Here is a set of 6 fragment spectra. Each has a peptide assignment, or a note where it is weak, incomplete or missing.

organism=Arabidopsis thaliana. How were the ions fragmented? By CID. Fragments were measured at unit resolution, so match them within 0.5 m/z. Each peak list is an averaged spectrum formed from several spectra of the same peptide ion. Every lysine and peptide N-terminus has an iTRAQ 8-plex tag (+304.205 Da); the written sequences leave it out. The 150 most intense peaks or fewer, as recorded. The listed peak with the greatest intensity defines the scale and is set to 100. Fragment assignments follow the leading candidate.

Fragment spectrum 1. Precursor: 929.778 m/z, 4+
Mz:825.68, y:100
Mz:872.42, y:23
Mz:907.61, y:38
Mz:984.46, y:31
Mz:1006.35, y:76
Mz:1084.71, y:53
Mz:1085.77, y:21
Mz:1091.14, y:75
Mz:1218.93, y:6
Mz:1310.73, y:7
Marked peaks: [(872.42, "y5"), (1084.71, "y7"), (1006.35, "y16^2"), (1091.14, "y18^2"), (907.61, "b5"), (1085.77, "y7 isotope")]
Peptide matches:
#1 FTQILSVGIGGSALGPQFVAEALAPDNPPLK (0.60)
#2 other (0.40)

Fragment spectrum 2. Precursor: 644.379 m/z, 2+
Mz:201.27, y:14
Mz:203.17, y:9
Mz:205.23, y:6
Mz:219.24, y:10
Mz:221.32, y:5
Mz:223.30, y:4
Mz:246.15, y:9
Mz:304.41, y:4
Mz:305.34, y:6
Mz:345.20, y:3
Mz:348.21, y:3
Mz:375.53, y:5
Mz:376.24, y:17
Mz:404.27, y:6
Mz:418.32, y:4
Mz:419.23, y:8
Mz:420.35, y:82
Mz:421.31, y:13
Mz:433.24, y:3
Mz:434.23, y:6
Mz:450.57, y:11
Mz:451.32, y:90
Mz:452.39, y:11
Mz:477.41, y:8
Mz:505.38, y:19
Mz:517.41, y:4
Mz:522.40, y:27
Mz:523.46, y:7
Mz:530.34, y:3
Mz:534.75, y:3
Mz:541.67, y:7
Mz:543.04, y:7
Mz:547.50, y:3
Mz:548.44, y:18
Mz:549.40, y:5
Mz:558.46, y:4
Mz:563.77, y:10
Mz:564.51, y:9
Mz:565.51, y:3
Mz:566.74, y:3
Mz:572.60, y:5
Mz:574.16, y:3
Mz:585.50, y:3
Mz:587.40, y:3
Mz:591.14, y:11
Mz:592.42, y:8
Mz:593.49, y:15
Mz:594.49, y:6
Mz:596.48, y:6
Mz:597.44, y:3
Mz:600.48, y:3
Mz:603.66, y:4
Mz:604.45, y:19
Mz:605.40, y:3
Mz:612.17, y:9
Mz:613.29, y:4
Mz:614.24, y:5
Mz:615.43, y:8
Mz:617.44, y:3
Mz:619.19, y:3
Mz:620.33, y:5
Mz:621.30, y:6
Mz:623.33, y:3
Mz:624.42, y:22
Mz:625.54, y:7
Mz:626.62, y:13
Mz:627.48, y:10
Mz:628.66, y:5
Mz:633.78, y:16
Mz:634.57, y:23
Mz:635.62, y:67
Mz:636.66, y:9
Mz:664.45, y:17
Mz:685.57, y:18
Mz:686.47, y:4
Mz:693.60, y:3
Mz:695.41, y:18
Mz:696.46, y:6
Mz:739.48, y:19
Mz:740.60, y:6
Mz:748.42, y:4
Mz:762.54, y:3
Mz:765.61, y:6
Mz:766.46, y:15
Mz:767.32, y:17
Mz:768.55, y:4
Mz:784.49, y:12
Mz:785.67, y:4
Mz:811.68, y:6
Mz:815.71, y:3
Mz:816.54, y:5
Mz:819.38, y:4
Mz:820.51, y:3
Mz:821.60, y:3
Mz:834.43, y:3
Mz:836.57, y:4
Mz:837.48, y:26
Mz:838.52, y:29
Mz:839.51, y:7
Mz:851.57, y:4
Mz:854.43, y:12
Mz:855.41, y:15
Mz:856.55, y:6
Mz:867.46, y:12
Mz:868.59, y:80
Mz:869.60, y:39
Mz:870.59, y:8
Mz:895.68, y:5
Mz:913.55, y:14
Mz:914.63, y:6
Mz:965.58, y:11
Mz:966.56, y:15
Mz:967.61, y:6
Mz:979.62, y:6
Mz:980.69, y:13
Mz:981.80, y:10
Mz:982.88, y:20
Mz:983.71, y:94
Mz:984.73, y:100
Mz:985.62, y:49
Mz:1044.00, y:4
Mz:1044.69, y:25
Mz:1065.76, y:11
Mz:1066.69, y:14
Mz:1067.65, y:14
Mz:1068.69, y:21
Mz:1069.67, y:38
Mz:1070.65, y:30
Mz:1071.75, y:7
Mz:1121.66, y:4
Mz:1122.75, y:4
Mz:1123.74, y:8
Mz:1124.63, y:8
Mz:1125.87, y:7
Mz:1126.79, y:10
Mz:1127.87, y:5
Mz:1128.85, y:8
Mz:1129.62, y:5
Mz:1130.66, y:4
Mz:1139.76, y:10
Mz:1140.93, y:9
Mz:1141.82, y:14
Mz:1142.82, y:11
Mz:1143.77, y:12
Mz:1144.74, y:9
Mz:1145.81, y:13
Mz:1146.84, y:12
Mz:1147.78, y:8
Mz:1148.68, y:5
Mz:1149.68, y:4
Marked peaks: [(451.32, "y1"), (522.40, "y2"), (593.49, "y3"), (664.45, "y4"), (868.59, "y6"), (420.35, "b1"), (477.41, "b2"), (624.42, "b3"), (695.41, "b4"), (766.46, "b5"), (837.48, "b6"), (505.38, "y2-NH3"), (851.57, "y6-NH3"), (748.42, "b5-H2O"), (819.38, "b6-H2O"), (635.62, "precursor-H2O^2"), (421.31, "b1 isotope"), (452.39, "y1 isotope"), (523.46, "y2 isotope"), (594.49, "y3 isotope"), (625.54, "b3 isotope"), (696.46, "b4 isotope"), (869.60, "y6 isotope")]
Peptide matches:
#1 DGFAAAK (0.99)

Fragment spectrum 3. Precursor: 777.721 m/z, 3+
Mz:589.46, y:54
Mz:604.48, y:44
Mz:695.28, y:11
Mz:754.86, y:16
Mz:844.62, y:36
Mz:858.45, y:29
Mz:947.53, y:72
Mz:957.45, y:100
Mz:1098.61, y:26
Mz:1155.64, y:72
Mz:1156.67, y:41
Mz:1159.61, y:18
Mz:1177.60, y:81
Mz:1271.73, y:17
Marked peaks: [(589.46, "y5"), (1098.61, "y10"), (1155.64, "y11"), (957.45, "y19^2"), (604.48, "b3"), (947.53, "b7"), (754.86, "y15-H2O^2"), (858.45, "b6-H2O"), (1159.61, "b9-NH3"), (1156.67, "y11 isotope")]
Peptide matches:
#1 LGENSAANDGGEEHGIITSR (0.90)

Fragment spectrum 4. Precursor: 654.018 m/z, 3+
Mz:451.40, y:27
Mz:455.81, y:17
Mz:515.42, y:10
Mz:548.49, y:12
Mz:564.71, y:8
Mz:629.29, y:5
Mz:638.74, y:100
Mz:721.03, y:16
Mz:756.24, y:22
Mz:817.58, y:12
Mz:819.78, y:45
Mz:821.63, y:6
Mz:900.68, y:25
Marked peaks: [(451.40, "y1"), (638.74, "y8^2"), (455.81, "b5^2")]
Peptide matches:
#1 ELHPEFHEDAK (0.90)

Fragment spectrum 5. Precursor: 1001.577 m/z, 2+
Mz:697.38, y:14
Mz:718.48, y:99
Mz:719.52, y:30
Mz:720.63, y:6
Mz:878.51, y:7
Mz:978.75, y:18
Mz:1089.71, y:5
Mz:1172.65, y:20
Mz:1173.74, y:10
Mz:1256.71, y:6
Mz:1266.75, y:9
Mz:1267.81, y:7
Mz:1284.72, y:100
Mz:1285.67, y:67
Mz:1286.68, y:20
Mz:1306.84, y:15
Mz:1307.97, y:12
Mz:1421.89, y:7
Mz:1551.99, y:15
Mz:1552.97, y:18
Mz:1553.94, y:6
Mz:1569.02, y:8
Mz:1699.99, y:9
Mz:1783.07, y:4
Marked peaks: [(718.48, "y4"), (978.75, "y6"), (1306.84, "y9"), (1421.89, "y10"), (1569.02, "y11"), (1284.72, "b8"), (1089.71, "y7-NH3"), (878.51, "b5-H2O"), (1266.75, "b8-H2O"), (1256.71, "a8"), (1551.99, "b11 or y11-NH3"), (719.52, "y4 isotope"), (1285.67, "b8 isotope"), (1307.97, "y9 isotope")]
Peptide matches:
#1 EFDVTQFIPAVK (0.99)

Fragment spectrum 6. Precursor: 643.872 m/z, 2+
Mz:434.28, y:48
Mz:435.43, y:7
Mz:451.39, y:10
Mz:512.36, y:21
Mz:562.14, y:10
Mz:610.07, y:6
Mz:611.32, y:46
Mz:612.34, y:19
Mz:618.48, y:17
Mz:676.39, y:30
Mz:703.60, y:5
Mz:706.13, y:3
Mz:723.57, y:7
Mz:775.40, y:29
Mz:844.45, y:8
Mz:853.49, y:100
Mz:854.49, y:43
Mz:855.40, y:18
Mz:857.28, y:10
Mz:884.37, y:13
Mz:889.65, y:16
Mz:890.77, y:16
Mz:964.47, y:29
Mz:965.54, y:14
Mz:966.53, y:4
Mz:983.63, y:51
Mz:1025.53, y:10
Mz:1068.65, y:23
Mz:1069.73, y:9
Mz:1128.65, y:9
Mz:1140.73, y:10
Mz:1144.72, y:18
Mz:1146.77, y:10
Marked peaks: [(512.36, "y4"), (611.32, "y5"), (853.49, "y7"), (434.28, "b1"), (676.39, "b3"), (775.40, "b4"), (1025.53, "b6"), (435.43, "b1 isotope"), (612.34, "y5 isotope"), (854.49, "y7 isotope")]
Peptide matches:
#1 ELEVIHSR (0.95)